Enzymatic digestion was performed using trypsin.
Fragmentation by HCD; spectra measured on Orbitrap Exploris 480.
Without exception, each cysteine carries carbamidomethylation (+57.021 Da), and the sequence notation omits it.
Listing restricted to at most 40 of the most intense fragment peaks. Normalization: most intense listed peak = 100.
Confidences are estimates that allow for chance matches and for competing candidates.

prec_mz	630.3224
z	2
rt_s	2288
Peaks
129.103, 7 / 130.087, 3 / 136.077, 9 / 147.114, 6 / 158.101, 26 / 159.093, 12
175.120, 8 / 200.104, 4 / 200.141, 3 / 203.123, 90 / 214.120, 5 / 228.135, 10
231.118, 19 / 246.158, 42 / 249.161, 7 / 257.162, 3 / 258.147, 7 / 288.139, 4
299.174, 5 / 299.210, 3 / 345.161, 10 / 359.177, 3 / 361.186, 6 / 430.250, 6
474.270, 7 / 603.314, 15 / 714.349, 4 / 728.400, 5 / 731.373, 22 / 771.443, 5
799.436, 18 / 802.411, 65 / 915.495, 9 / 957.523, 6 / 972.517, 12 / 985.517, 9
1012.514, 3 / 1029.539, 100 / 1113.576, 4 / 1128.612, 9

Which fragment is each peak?
- 175.120: y1
- 246.158: y2
- 361.186: y3
- 474.270: y4
- 603.314: y5
- 731.373: y6
- 802.411: y7
- 915.495: y8
- 972.517: y9
- 1029.539: y10
- 1128.612: y11
- 231.118: b2
- 288.139: b3
- 345.161: b4
- 714.349: y6-17
- 1012.514: y10-17
- 203.123: a2
- 200.104: AQ internal
- 214.120: VGG internal
- 228.135: GGI internal
- 299.174: GGIA internal

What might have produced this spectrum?
1. MVGGIAQEIDAR: high

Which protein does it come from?
Talin-1 isoform X1 (LOC113499982, A0A7E5W6Y1), residues 3093 to 3104.

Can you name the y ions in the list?
y1, y2, y3, y4, y5, y6, y7, y8, y9, y10 and y11.